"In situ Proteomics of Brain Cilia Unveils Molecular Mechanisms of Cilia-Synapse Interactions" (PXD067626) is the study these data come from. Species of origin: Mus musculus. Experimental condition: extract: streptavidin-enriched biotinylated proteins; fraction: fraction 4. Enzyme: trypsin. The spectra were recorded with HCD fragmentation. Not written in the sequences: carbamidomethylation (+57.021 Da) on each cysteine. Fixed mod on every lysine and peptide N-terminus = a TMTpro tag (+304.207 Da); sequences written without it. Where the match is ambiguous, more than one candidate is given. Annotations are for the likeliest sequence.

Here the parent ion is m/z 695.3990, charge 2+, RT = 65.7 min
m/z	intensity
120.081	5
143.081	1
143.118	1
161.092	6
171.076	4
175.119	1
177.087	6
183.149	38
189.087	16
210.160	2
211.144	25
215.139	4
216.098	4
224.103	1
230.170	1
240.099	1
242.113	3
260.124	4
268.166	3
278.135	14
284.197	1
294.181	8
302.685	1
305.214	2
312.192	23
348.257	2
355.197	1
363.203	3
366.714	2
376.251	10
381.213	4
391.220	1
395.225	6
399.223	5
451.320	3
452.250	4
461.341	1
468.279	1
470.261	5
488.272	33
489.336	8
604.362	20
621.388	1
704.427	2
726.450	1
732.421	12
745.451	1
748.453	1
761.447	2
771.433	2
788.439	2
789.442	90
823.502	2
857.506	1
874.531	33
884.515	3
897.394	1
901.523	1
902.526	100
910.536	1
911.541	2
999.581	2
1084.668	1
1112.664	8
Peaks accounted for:
y2 +SA 177.09
y3 +T 278.14
y4 +I 391.22
y5 +P 488.27
b1 +A 376.25
b2 +L 489.34
b3 +D 604.36
b4 +Q 732.42
b5 +G 789.44
b6 +I 902.53
b7 +P 999.58
b8 +I 1112.66
y3-H2O 260.12
y5-H2O 470.26
b5-H2O 771.43
b6-H2O 884.52
a1 348.26
a2 461.34
a4 704.43
a5 761.45
a6 874.53
a8 1084.67
TS-CO internal 161.09
TS-H2O internal 171.08
IP-CO internal 183.15
TS internal 189.09
IP internal 211.14
IT internal 215.14
GIP internal 268.17
PIT-H2O internal 294.18
PIT internal 312.19
PITS internal 399.22
tag ion 305.21
Sequence: ALDQGIPITSA, confident
PTMs: only the fixed ones
Calculated monoisotopic mass: 1388.7836 Da
Precursor error: -0.1 ppm
Explained intensity: 89%
Bonds covered: 9 of 10
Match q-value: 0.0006
Protein's organism: Mus musculus
Neutral mass: 1388.783 Da
Peptide ends: one end was not made by the enzyme
Order taken from the database: S10-A11